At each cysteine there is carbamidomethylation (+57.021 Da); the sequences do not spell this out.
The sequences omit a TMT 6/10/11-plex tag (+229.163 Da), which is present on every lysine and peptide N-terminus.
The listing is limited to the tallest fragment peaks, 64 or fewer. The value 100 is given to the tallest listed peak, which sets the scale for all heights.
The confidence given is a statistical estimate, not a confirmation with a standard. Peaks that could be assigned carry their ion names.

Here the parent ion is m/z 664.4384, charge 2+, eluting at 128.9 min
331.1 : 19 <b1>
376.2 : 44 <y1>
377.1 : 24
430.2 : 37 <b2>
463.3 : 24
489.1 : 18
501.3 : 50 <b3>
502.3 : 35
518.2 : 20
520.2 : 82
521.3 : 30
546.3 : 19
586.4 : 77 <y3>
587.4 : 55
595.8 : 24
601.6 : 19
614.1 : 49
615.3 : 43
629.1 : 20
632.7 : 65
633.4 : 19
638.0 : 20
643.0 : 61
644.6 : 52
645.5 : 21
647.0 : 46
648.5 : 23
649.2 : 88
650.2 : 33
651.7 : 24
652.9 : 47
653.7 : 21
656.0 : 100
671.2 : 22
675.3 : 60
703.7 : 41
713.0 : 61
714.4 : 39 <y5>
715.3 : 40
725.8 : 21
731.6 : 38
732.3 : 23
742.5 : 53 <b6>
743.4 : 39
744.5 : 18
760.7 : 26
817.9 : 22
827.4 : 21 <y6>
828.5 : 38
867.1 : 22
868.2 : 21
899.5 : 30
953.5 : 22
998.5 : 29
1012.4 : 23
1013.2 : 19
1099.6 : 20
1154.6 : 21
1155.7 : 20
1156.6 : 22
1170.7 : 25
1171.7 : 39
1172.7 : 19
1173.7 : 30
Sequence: TVALGAPLK
Probability correct: 99%
Calculated mass: 1326.8641 Da
Cleavages seen: 6 of 8
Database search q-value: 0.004
Source protein: Metal transporter CNNM3 (Cnnm3, Q32NY4)
Location: 471-479
Taxon: Mus musculus
Measured neutral mass: 1326.862 Da

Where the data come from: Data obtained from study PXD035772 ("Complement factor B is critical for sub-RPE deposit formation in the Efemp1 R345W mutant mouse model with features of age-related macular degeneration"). The sample was obtained from Mus musculus. Proteolysis was carried out with trypsin. Instrument and fragmentation method: Orbitrap Fusion Lumos, CID. Expect fragment mass errors of up to 0.5 m/z.